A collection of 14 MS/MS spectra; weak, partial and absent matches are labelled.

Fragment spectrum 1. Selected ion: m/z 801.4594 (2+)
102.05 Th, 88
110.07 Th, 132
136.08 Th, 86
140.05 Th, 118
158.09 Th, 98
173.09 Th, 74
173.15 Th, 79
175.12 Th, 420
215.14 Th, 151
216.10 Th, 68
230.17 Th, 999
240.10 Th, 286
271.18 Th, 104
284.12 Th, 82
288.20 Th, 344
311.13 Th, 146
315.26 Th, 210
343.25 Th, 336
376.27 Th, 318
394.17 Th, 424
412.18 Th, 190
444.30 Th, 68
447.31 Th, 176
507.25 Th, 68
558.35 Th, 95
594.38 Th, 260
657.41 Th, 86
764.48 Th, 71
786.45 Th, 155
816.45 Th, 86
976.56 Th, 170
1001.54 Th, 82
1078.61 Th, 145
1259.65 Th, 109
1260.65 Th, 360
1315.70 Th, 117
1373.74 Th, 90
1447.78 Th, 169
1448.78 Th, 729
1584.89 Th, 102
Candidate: [TMT6plex]-ITNVESQLAEIR - 99%
Marked peaks: y1 at 175.12 | y2 at 288.20 | y7 at 816.45 | y11 at 1259.65 | b1 at 343.25 | b2 at 444.30 | b3 at 558.35 | b4 at 657.41 | b5 at 786.45 | b7 at 1001.54 | y1-17 at 158.09 | y2-17 at 271.18 | a1 at 315.26 | imm E at 102.05 | whole tag at 230.17

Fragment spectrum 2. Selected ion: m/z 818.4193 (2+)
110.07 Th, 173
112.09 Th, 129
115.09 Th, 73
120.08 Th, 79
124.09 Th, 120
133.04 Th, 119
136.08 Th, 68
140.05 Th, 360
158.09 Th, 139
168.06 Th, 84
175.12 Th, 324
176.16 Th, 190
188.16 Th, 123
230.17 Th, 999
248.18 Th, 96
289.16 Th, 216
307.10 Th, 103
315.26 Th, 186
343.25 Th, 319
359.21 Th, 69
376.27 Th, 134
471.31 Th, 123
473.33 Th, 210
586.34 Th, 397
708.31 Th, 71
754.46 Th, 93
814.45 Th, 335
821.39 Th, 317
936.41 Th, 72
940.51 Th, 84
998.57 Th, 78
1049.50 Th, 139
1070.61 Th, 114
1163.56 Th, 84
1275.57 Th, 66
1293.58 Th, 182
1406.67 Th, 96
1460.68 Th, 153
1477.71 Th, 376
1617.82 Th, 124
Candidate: [TMT6plex]-LQDIDIAAC[Carbamidomethyl]SSGR selected as M+1 - 99%
Marked peaks: y1 at 175.12 | y7 at 708.31 | y8 at 821.39 | y9 at 936.41 | y10 at 1049.50 | b1 at 343.25 | b2 at 471.31 | b3 at 586.34 | b5 at 814.45 | b7 at 998.57 | y1-17 at 158.09 | y12-17 at 1275.57 | a1 at 315.26 | imm R-17 at 112.09 | imm C(cam) at 133.04 | whole tag at 230.17

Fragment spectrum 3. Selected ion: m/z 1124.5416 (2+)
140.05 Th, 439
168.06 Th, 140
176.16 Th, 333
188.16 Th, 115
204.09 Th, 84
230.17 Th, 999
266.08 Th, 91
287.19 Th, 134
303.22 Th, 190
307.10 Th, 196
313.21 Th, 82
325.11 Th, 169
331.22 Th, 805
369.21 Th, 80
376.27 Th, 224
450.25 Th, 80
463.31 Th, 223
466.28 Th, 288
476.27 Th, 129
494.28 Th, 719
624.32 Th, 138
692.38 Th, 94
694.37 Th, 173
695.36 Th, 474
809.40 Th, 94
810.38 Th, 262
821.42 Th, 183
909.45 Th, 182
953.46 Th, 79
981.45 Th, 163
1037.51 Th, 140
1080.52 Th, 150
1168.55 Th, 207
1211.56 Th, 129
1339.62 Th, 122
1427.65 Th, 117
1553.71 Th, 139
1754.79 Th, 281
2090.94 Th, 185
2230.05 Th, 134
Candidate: unidentified

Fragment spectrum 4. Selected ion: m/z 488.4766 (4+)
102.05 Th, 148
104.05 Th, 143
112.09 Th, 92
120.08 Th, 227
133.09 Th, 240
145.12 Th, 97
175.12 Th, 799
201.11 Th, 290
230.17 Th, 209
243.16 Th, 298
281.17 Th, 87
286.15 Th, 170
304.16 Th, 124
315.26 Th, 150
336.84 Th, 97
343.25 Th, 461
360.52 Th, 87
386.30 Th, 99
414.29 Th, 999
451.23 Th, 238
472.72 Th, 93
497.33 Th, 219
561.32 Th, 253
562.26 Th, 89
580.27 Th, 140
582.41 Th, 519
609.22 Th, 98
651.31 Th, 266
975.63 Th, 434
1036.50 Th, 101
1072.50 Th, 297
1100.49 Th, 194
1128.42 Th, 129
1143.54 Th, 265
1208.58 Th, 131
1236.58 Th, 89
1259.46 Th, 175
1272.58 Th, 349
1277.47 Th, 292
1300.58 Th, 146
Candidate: [TMT6plex]-IAM[Oxidation]IMEQAEAEFER, carrying a potassium ion in place of a proton (+37.956 Da) at an undetermined site - 90%
Marked peaks: y1 at 175.12 | y2 at 304.16 | y3 at 451.23 | y4 at 580.27 | y5 at 651.31 | y10 at 1277.47 | b1 at 343.25 | b2 at 414.29 | b3 at 561.32 | b9 at 1300.58 | y2-18 at 286.15 | y4-18 at 562.26 | y9-18 at 1128.42 | y10-18 at 1259.46 | b3-64 at 497.33 | b7-64 at 1036.50 | b9-64 at 1236.58 | a1 at 315.26 | a2 at 386.30 | imm E at 102.05 | imm M at 104.05 | imm R-17 at 112.09 | imm F at 120.08 | whole tag at 230.17

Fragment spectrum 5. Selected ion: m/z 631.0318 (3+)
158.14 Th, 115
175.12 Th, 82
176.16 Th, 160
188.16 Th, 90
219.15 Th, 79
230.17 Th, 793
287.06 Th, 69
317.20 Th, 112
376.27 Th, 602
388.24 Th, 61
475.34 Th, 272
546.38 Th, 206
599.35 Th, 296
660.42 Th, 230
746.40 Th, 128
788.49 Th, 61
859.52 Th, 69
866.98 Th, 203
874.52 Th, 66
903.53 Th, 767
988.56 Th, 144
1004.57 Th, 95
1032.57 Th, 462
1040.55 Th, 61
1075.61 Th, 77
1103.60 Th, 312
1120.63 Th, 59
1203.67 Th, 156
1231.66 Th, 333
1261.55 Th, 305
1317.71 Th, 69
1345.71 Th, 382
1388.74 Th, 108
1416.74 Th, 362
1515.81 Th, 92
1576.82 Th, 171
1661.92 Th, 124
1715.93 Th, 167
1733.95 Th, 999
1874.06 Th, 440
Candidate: [TMT6plex]-SNK[TMT6plex]DEAQNAVK[TMT6plex] - 99%
Marked peaks: y1 at 376.27 | y2 at 475.34 | y3 at 546.38 | y4 at 660.42 | y6 at 859.52 | y7 at 988.56 | b1 at 317.20 | b4 at 903.53 | b5 at 1032.57 | b6 at 1103.60 | b7 at 1231.66 | b8 at 1345.71 | b9 at 1416.74 | b10 at 1515.81 | a5 at 1004.57 | a6 at 1075.61 | a7 at 1203.67 | a8 at 1317.71 | a9 at 1388.74 | whole tag at 230.17

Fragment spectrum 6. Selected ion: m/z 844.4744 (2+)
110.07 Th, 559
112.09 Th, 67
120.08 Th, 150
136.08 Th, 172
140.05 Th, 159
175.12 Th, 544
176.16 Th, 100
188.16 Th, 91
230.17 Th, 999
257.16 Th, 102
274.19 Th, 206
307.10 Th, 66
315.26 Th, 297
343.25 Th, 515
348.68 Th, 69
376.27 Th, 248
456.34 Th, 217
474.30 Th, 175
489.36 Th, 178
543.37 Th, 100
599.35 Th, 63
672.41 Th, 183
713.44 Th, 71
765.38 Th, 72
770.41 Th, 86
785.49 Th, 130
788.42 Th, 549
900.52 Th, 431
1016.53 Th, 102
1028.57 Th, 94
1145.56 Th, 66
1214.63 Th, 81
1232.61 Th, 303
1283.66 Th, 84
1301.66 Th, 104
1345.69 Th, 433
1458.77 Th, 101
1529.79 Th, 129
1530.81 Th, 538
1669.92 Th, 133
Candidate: [TMT6plex]-ILSELDQGESIVR - 99%
Marked peaks: y1 at 175.12 | y2 at 274.19 | y4 at 474.30 | y7 at 788.42 | y9 at 1016.53 | y10 at 1145.56 | y11 at 1232.61 | y12 at 1345.69 | b1 at 343.25 | b2 at 456.34 | b3 at 543.37 | b4 at 672.41 | b5 at 785.49 | b6 at 900.52 | b7 at 1028.57 | b10 at 1301.66 | y2-17 at 257.16 | y7-18 at 770.41 | b10-18 at 1283.66 | a1 at 315.26 | imm R-17 at 112.09 | whole tag at 230.17

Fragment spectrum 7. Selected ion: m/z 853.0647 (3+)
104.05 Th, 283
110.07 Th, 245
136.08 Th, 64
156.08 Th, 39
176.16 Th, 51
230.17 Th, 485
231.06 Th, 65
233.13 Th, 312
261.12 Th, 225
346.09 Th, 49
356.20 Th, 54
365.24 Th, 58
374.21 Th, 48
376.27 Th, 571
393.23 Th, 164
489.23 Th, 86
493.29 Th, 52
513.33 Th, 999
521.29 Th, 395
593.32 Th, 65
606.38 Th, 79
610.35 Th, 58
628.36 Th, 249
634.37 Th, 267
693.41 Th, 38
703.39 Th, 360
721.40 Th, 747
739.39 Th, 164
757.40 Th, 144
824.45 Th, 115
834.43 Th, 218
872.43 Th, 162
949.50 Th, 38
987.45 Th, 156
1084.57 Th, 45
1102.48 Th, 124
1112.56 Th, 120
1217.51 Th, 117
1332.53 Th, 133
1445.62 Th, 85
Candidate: [TMT6plex]-YQISMPYLDDDDDEN[Deamidated]HK[TMT6plex] - 99%
Marked peaks: y1 at 376.27 | y2 at 513.33 | y3 at 628.36 | y4 at 757.40 | y5 at 872.43 | y6 at 987.45 | y7 at 1102.48 | y8 at 1217.51 | y9 at 1332.53 | y10 at 1445.62 | b1 at 393.23 | b2 at 521.29 | b3 at 634.37 | b4 at 721.40 | b6 at 949.50 | b7 at 1112.56 | y3-18 at 610.35 | y4-18 at 739.39 | b4-18 at 703.39 | b5-18 at 834.43 | a1 at 365.24 | a2 at 493.29 | a3 at 606.38 | a4 at 693.41 | a7 at 1084.57 | DD internal at 231.06 | PY-28 internal at 233.13 | PY internal at 261.12 | DDD internal at 346.09 | PYL internal at 374.21 | PYLD internal at 489.23 | imm M at 104.05 | imm H at 110.07 | imm Y at 136.08 | whole tag at 230.17

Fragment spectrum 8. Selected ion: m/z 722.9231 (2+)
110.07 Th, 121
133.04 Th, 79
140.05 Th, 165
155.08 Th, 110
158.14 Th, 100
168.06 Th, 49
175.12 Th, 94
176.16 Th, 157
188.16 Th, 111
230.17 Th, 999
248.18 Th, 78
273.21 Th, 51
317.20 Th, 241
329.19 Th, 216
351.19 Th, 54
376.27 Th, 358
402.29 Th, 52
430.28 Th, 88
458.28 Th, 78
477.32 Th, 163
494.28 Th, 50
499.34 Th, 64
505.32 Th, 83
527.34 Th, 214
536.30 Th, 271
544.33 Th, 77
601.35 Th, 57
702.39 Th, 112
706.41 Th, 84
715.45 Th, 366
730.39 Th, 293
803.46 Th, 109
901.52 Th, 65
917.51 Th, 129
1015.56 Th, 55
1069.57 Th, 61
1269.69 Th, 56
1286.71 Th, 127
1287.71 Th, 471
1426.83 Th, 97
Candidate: [TMT6plex]-SLNGEPLEK[TMT6plex] - 99%
Marked peaks: y1 at 376.27 | y2 at 505.32 | y4 at 715.45 | y6 at 901.52 | y7 at 1015.56 | b1 at 317.20 | b2 at 430.28 | b3 at 544.33 | b4 at 601.35 | b5 at 730.39 | b8 at 1069.57 | a2 at 402.29 | a5 at 702.39 | whole tag at 230.17

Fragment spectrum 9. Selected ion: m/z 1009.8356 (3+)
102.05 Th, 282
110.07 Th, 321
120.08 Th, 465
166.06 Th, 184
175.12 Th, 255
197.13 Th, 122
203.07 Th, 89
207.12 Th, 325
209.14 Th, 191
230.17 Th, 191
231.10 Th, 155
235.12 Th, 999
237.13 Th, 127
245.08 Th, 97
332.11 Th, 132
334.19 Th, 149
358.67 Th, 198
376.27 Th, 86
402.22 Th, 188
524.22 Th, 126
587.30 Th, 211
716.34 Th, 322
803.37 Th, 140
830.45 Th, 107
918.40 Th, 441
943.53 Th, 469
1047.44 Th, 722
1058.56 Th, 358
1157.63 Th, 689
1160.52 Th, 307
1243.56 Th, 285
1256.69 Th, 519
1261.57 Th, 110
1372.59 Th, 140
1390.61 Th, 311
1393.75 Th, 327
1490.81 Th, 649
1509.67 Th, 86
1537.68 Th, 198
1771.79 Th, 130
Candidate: [TMT6plex]-GDNAESDEITEFPHVVDLN[Ammonia-loss]AFLNIR - 35%; [TMT6plex]-GDNAESDEITEFPHVVDLNAFLN[Ammonia-loss]IR - 35%; something else - 30%
Localization is not certain.
Marked peaks (first sequence): y1 at 175.12 | y7 at 830.45 | y8 at 943.53 | y9 at 1058.56 | y10 at 1157.63 | y11 at 1256.69 | y12 at 1393.75 | y13 at 1490.81 | b2 at 402.22 | b4 at 587.30 | b5 at 716.34 | b6 at 803.37 | b7 at 918.40 | b8 at 1047.44 | b9 at 1160.52 | b10 at 1261.57 | b11 at 1390.61 | b12 at 1537.68 | b14 at 1771.79 | b10-18 at 1243.56 | b11-18 at 1372.59 | SD internal at 203.07 | PH-28 internal at 207.12 | HV-28 internal at 209.14 | TE internal at 231.10 | PH internal at 235.12 | HV internal at 237.13 | DE internal at 245.08 | ESD internal at 332.11 | PHV internal at 334.19 | imm E at 102.05 | imm H at 110.07 | imm F at 120.08 | whole tag at 230.17

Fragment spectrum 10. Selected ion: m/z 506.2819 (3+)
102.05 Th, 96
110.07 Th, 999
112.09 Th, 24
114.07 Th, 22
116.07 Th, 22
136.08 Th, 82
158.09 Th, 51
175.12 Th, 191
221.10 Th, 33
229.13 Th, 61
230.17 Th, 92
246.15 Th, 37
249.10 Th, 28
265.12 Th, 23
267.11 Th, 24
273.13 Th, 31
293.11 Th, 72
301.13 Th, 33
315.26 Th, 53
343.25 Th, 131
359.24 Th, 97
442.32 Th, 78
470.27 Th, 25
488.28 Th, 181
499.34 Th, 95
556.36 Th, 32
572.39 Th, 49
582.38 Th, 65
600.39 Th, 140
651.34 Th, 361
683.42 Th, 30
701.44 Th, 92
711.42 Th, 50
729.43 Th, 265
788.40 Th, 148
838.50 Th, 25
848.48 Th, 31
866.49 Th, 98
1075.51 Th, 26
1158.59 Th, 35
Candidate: [TMT6plex]-IVGTEHYEIAR - 99%
Marked peaks: y1 at 175.12 | y2 at 246.15 | y3 at 359.24 | y4 at 488.28 | y5 at 651.34 | y6 at 788.40 | y9 at 1075.51 | b1 at 343.25 | b2 at 442.32 | b3 at 499.34 | b4 at 600.39 | b5 at 729.43 | b6 at 866.49 | b8 at 1158.59 | y1-17 at 158.09 | y2-17 at 229.13 | y4-18 at 470.27 | b4-18 at 582.38 | b5-18 at 711.42 | b6-18 at 848.48 | a1 at 315.26 | a4 at 572.39 | a5 at 701.44 | a6 at 838.50 | EH-18 internal at 249.10 | YE-28 internal at 265.12 | EH internal at 267.11 | HY-28 internal at 273.13 | YE internal at 293.11 | HY internal at 301.13 | imm E at 102.05 | imm H at 110.07 | imm R-17 at 112.09 | imm Y at 136.08 | whole tag at 230.17

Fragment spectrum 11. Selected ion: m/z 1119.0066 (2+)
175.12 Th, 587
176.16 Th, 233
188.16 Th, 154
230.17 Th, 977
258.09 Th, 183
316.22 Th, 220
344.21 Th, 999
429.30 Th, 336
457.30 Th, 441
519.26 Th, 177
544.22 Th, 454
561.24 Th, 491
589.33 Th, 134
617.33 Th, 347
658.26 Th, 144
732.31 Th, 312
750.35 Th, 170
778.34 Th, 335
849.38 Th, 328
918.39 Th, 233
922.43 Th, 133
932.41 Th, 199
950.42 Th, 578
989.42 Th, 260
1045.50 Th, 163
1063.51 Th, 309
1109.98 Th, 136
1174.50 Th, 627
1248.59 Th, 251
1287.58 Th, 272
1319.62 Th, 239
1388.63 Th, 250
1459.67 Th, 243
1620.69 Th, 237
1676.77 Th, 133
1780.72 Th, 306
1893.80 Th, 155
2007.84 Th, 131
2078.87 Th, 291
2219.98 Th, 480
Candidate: no reliable match

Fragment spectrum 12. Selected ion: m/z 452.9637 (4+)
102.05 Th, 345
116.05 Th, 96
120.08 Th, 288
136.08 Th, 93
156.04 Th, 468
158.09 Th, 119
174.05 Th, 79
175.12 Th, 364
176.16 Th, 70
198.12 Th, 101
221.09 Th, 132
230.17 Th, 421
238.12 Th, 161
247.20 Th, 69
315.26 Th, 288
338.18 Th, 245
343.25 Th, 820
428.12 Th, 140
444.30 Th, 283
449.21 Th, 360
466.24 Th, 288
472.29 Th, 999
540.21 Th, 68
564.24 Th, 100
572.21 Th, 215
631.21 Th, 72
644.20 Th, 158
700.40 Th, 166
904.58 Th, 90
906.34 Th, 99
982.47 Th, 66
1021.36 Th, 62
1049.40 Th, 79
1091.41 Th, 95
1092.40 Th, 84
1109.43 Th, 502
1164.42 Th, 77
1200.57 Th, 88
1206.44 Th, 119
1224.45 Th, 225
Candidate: [TMT6plex]-LEIDANSAFDQYR plus a calcium ion in place of two protons (+37.947 Da), site not determined - 90%
Marked peaks: y1 at 175.12 | y2 at 338.18 | y3 at 466.24 | y9 at 1109.43 | y10 at 1224.45 | b1 at 343.25 | b2 at 472.29 | b4 at 700.40 | y1-17 at 158.09 | y3-17 at 449.21 | y7-18 at 906.34 | y8-17 at 1021.36 | y9-18 at 1091.41 | y9-17 at 1092.40 | y10-18 at 1206.44 | a1 at 315.26 | a2 at 444.30 | imm E at 102.05 | imm F at 120.08 | imm Y at 136.08 | whole tag at 230.17

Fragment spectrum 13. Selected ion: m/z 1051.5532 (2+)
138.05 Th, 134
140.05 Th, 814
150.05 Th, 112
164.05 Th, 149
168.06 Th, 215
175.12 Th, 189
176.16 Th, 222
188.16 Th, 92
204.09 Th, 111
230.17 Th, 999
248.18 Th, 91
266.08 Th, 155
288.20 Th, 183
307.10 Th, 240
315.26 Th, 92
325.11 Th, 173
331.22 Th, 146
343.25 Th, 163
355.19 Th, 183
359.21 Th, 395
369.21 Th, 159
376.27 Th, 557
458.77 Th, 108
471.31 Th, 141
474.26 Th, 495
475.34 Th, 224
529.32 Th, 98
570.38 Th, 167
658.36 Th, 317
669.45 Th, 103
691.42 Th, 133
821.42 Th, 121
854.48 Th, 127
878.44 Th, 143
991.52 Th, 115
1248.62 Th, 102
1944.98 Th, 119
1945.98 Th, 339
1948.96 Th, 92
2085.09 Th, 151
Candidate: [TMT6plex]-ELGEYGLQQ[Deamidated]YSEVK[TMT6plex] - 60%; [TMT6plex]-ELGEYGLQ[Deamidated]QYSEVK[TMT6plex] - 35%
Localization is not certain.
Marked peaks (first sequence): y1 at 376.27 | y2 at 475.34 | y4 at 691.42 | y5 at 854.48 | b1 at 359.21 | b3 at 529.32 | b4 at 658.36 | b5 at 821.42 | b6 at 878.44 | b7 at 991.52 | b9 at 1248.62 | a1 at 331.22 | whole tag at 230.17

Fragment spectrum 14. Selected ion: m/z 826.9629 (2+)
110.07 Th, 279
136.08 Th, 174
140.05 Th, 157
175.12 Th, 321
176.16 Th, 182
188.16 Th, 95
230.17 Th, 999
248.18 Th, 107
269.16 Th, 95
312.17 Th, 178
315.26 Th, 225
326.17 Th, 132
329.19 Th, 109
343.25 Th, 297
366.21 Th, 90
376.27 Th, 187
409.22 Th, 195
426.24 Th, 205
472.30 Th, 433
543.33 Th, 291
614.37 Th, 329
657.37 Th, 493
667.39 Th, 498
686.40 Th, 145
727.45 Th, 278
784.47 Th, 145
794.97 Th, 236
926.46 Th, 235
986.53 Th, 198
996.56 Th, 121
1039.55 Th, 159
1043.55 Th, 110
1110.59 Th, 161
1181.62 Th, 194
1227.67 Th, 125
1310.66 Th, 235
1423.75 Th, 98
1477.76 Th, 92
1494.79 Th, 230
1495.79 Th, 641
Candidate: [TMT6plex]-LEAALGPDGIASPGR - 99%
Marked peaks: y1 at 175.12 | y3 at 329.19 | y7 at 657.37 | y10 at 926.46 | y11 at 1039.55 | y12 at 1110.59 | y13 at 1181.62 | y14 at 1310.66 | b1 at 343.25 | b2 at 472.30 | b3 at 543.33 | b4 at 614.37 | b5 at 727.45 | b6 at 784.47 | b8 at 996.56 | y3-17 at 312.17 | a1 at 315.26 | whole tag at 230.17

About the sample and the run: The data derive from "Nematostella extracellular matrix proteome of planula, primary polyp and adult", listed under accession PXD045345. organism=Nematostella vectensis. The peptides come from proteins digested with trypsin. Note that the instrument was Q Exactive.